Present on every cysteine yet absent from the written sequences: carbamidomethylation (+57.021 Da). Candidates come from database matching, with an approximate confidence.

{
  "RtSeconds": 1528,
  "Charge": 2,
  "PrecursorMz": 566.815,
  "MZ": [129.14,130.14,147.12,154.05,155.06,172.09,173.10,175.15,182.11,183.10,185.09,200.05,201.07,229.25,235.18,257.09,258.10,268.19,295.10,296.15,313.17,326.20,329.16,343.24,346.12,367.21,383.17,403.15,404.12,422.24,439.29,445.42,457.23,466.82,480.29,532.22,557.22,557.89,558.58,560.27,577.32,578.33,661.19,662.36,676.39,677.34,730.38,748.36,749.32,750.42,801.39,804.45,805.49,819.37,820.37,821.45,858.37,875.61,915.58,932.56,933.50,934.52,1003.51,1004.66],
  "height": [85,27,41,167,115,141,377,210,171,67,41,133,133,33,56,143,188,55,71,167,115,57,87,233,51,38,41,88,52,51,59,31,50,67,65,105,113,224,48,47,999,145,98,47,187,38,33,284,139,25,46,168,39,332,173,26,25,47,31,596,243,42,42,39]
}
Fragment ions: 173.10 [a2], 175.15 [y1], 258.10 [b3], 326.20 [y3-NH3], 329.16 [b4], 343.24 [y3], 439.29 [b5-H2O], 457.23 [b5], 466.82 [y9++], 480.29 [y4], 557.89 [prec-H2O++], 560.27 [y5-NH3], 577.32 [y5], 578.33 [y5 M+1], 676.39 [y6], 677.34 [y6 M+1], 804.45 [y7], 805.49 [y7 M+1], 858.37 [y8-NH3], 875.61 [y8], 915.58 [y9-NH3], 932.56 [y9], 933.50 [y9 M+1]
Ranked matches:
1. SLGAQVPHPAR | high
Modifications: none
Elemental formula: C49H81N17O14
Calculated mass: 1131.6149 Da
Share of listed intensity explained: 53%
Bonds covered: 8 of 10
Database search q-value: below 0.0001
Protein match: Short-chain dehydrogenase/reductase SDR (MSMEI_5049, I7FRR6)
Position in protein: 207-217
Organism: Mycolicibacterium smegmatis
Observed mass: 1131.615 Da
Order taken from the database: S1-L2, P9-A10

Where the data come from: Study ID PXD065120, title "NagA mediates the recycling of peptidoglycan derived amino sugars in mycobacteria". The sample was obtained from Mycolicibacterium smegmatis. Recorded for this sample: material: whole cells; medium: Middlebrook 7H9; time: mid-exponential phase (OD600 0.8); genotype: nagA deletion mutant. Digested with trypsin. Instrument of acquisition: Orbitrap Fusion. Low-resolution MS/MS; allow 0.5 m/z on fragment masses.